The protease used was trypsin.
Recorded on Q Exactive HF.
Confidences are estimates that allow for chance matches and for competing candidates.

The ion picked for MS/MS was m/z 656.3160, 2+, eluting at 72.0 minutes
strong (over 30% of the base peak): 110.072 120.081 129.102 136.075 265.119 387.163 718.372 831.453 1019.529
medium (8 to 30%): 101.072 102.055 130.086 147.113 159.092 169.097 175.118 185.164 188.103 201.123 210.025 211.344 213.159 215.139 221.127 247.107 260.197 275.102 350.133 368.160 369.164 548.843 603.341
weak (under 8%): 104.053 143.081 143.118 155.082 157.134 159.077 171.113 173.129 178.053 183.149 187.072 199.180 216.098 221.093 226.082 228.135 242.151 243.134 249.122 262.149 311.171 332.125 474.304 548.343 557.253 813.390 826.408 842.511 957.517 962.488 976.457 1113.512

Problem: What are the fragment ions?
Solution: y1 +R 175.12, y2 +S 262.15, y4 +VL 474.30, y5 +E 603.34, y6 +D 718.37, y7 +I 831.45, y8 +M 962.49, y9 +G 1019.53, b3 +EYG 350.13, b2-H2O 275.10, b3-H2O 332.13, a1 102.06, a2 265.12, immonium M 104.05, immonium Y 136.08

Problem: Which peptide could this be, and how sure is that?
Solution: {"EYGMIDEVLSR": "99%"}

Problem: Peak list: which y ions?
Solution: y1, y2, y4, y5, y6, y7, y8 and y9.